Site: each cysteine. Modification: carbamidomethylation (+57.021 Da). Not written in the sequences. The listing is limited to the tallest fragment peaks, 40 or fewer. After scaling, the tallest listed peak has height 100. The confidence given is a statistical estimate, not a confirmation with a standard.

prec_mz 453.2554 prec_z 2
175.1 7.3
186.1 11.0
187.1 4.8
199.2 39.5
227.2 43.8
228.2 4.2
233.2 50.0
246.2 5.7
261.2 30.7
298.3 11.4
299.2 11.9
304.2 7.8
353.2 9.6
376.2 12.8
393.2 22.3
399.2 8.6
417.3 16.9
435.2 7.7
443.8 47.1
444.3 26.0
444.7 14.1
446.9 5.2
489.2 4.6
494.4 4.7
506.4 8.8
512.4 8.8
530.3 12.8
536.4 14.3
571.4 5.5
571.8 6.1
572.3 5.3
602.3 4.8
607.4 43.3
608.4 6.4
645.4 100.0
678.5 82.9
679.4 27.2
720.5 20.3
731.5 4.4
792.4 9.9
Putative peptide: LFDLIER
Certainty: 0.50
Runners-up: LFDLLER, 0.50
The I/L forms fit the peaks equally well.
Precursor neutral mass: 904.496 Da
Annotated peaks (best match):
645.4,y5
233.2,a2
443.8,precursor-H2O(2+)
261.2,b2
417.3,y3
376.2,b3
530.3,y4
792.4,y6
512.4,y4-H2O
399.2,y3-H2O
304.2,y2
175.1,y1
602.3,b5
489.2,b4
731.5,b6

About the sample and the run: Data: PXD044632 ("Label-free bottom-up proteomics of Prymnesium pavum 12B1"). The sample is from Prymnesium parvum. The sample: strain: 12B1; material: lyophilized cell pellet; extract: tryptic peptides (urea/SDS lysate). The protease used was trypsin. Spectra were acquired by CID fragmentation; the instrument was Orbitrap Fusion. MS2 resolution: low (0.5 m/z tolerance).